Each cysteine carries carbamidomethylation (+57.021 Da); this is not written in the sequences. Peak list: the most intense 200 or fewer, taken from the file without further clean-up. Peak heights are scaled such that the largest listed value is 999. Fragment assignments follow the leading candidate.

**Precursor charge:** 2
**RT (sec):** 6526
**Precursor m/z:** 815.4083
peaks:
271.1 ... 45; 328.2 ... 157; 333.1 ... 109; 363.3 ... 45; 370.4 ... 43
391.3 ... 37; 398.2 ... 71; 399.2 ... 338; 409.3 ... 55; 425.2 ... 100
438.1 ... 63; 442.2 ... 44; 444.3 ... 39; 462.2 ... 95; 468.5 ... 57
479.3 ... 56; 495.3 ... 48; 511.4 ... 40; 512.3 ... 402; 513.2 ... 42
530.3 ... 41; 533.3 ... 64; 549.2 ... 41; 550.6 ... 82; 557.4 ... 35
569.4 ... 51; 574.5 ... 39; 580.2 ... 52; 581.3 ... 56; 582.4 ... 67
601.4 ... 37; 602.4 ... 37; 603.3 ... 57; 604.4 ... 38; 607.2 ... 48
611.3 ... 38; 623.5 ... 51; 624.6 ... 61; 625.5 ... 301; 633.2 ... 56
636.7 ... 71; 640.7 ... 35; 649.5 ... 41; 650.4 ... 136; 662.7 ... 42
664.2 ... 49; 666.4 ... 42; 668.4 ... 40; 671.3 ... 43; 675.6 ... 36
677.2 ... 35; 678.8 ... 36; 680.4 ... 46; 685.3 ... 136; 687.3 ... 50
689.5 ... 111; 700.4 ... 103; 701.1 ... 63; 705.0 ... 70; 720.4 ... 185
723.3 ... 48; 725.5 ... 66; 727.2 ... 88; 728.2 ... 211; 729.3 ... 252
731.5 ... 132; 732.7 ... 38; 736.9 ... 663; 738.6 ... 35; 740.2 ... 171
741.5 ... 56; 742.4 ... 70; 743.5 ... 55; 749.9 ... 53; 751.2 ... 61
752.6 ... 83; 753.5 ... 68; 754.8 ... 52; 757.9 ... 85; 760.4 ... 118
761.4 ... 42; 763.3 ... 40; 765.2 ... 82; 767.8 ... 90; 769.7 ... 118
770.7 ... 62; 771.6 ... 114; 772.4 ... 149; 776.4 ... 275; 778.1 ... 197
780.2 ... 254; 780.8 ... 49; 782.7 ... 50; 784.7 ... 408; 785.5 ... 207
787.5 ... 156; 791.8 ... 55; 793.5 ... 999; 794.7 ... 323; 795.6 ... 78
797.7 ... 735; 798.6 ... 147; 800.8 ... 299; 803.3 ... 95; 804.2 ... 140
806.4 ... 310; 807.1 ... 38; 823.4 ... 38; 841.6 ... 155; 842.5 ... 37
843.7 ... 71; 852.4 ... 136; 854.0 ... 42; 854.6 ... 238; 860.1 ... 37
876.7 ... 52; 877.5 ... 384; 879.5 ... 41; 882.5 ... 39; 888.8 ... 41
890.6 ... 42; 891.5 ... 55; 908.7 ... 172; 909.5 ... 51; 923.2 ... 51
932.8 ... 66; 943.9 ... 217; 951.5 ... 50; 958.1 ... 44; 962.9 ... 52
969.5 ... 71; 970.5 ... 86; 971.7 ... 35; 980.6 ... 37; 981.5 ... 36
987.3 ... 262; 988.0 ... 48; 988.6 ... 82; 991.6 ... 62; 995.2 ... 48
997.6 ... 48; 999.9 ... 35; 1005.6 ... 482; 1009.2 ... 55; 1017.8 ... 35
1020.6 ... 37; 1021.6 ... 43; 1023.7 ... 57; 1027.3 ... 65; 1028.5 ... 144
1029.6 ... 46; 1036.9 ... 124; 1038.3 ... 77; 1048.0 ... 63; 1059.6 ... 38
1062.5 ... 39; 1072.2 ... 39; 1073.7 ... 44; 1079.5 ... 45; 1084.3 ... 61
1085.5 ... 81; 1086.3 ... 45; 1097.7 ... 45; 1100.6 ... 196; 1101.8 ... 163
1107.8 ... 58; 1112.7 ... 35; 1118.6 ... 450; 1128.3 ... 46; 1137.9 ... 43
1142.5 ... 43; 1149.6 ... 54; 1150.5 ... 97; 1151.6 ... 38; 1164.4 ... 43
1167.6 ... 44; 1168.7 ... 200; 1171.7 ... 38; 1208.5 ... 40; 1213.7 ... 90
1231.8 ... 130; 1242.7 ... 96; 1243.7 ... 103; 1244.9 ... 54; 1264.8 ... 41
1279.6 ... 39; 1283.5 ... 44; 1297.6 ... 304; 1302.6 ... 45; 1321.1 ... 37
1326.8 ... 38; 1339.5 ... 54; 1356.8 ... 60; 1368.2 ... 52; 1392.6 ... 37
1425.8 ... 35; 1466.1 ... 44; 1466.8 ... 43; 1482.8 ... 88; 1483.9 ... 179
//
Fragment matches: 333.1 y(3) +ADK, 462.2 y(4) +E, 533.3 y(5) +A, 776.4 y(7) +DQ, 877.5 y(8) +T, 1005.6 y(9) +Q, 1118.6 y(10) +L, 1231.8 y(11) +I, 736.9 y(14)²⁺ +IGA, 328.2 b(3) +(+43.01)-NIG, 399.2 b(4) +A, 512.3 b(5) +I, 625.5 b(6) +L, 854.6 b(8) +QT, 969.5 b(9) +D, 1097.7 b(10) +Q, 1168.7 b(11) +A, 1297.6 b(12) +E, 1483.9 b(14) +AD, 444.3 y(4)-H2O, 1100.6 y(10)-H2O, 1213.7 y(11)-H2O, 951.5 b(9)-H2O, 806.4 parent-H2O²⁺, 513.2 b(5) isotope
Candidates, best first:
#1 (+43.01)-NIGAILQTDQAEADK 0.90
Modifications: carbamylation on the N-terminus
Error: +0.9 ppm
Bonds covered: 12 of 14
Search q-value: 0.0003
Protein: Flotillin-like protein FloA (floA, P54466)
Location: 230-244
Neutral mass: 1628.802 Da
Residues whose order the peaks leave open: I2-G3, A13-D14

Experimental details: Species of origin: Bacillus subtilis subsp. subtilis str. 168. Digestion was done with trypsin. Peptides were fragmented with CID. Fragments were measured at unit resolution, so match them within 0.5 m/z.